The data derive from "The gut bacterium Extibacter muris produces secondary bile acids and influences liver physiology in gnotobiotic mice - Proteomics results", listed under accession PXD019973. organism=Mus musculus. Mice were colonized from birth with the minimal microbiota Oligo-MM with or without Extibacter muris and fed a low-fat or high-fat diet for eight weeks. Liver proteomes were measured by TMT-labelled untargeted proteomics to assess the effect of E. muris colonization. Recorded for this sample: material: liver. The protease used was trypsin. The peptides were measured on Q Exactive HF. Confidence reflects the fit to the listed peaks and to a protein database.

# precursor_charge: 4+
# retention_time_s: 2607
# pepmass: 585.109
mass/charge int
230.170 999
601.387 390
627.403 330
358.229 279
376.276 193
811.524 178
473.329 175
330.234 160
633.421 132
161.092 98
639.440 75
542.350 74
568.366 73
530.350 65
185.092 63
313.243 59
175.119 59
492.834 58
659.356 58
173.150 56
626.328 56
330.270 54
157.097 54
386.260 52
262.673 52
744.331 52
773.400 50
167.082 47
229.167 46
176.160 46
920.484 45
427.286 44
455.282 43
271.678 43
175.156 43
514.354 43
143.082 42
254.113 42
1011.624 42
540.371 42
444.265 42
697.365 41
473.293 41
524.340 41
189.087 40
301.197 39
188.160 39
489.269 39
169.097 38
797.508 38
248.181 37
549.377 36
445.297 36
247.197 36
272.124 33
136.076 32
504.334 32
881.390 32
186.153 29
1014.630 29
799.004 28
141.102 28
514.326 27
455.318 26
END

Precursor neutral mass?
Using (m/z − 1.00728) × 4, the mass is 2336.407 Da.

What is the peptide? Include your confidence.
TSPSK(tmt)PSSAPALK(tmt)PGPK(tmt)
Est. probability: 0.99

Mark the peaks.
whole tag 230.170; y4 627.403; y1 376.276; y2 473.329; y8++ 633.421; a2 161.092; internal-PALK(tmt) 639.440; internal-PSK(tmt) 542.350; y3 530.350; y5++ 492.834; internal-SPS-H2O 254.113; internal-PSK(tmt)-H2O 524.340; b2 189.087; y6++ 549.377; internal-SPS 272.124; y2-H2O 455.318

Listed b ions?
b2.

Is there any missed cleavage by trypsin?
Missed sites: 0.

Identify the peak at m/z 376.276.
The peak at m/z 376.276 is the ion y1, which here means the last residue (K), charge 1+.

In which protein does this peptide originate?
Microtubule-associated protein 4 (Map4, P27546), residues 759 to 775.